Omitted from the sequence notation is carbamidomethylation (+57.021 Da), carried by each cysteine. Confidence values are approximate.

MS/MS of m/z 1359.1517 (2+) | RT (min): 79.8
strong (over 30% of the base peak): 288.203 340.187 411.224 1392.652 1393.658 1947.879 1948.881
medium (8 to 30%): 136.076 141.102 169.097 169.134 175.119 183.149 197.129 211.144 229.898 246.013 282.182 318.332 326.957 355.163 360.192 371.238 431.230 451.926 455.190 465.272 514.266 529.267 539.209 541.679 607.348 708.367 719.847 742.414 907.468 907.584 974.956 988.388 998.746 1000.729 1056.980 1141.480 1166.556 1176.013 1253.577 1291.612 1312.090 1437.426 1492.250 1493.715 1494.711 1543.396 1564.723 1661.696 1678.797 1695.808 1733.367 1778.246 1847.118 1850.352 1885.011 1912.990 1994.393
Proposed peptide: APLEPVYPGDNATPEQMAQYAADLR (prob. 99%)
Molecular formula: C119H181N31O40S | Calculated mass: 2716.2803 Da | Mass error: +3.2 ppm | Explained intensity: 50% | Protein: Pancreatic polypeptide prohormone (PPY, P01298) | Location: 30-54 | Species: Homo sapiens | Neutral mass: 2716.289 Da | Residues the ladder does not order: A1-P2, P5-V6, P8-D10, P14-E15, Q16-M17, A18-Q19, Y20-D23
Peaks accounted for:
imm(Y): 136.076
a2: 141.102
b2: 169.097
y1: 175.119
b3: 282.182
y2: 288.203
PLE internal: 340.187
PEQ internal: 355.163
PVY internal: 360.192
b4: 411.224
PGDNA internal: 455.190
PVYPG internal: 514.266
b6: 607.348
y6: 708.367
y8: 907.468
y10: 1166.556
y12: 1392.652
y13: 1493.715
y13 13C: 1494.711
y14: 1564.723
y15: 1678.797
y18: 1947.879
y18 13C: 1948.881

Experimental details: Organism of origin: Homo sapiens. Recorded for this sample: clinical group: histologically normal; time: adult; material: pancreas; extract: basic reversed-phase peptide fractionation; method: basic reversed-phase fractionation, LTQ Orbitrap Elite; fraction: 08. Fragmentation was done with HCD.